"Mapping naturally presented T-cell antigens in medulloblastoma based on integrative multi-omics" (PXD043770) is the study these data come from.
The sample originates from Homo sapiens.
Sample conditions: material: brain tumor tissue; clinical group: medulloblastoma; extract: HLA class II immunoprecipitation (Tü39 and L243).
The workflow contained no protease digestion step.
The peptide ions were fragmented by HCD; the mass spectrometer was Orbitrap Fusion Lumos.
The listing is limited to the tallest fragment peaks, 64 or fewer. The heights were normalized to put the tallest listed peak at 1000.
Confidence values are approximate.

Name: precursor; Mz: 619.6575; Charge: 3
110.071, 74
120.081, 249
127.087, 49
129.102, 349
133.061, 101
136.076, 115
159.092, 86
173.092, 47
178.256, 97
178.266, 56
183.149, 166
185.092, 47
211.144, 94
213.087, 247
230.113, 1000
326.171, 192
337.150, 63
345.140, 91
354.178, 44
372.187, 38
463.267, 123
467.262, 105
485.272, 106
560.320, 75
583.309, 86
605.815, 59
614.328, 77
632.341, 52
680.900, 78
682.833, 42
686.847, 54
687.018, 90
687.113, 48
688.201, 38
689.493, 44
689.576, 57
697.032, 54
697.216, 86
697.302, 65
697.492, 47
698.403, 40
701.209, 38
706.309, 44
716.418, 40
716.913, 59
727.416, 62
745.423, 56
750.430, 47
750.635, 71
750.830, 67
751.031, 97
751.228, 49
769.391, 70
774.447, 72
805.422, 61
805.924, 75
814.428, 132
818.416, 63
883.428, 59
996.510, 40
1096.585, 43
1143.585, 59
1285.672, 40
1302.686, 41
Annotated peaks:
- 133.061: y_1
- 230.113: y_2
- 345.140: y_3
- 686.847: y_11++
- 372.187: b_3
- 485.272: b_4
- 632.341: b_5
- 745.423: b_6
- 1302.686: b_10
- 814.428: b_13++
- 213.087: y_2-NH3
- 354.178: b_3-H2O
- 467.262: b_4-H2O
- 614.328: b_5-H2O
- 727.416: b_6-H2O
- 805.422: b_13-H2O++
- 183.149: int(PL-CO)
- 211.144: int(PL)
- 326.171: int(PLD)
- 120.081: imm(F)
- 159.092: imm(W)
- 805.924: b_13-H2O++ isotope
Suggested sequence: ENKIFLNWKEPLDPN
Match probability: 99%
Modifications: none
Formula: C86H129N21O25
Calculated monoisotopic mass: 1855.9468 Da
Precursor error: +2.1 ppm
Bonds covered: 8 of 14
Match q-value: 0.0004
Protein match: Receptor-type tyrosine-protein phosphatase kappa (PTPRK, Q15262)
Taxon: Homo sapiens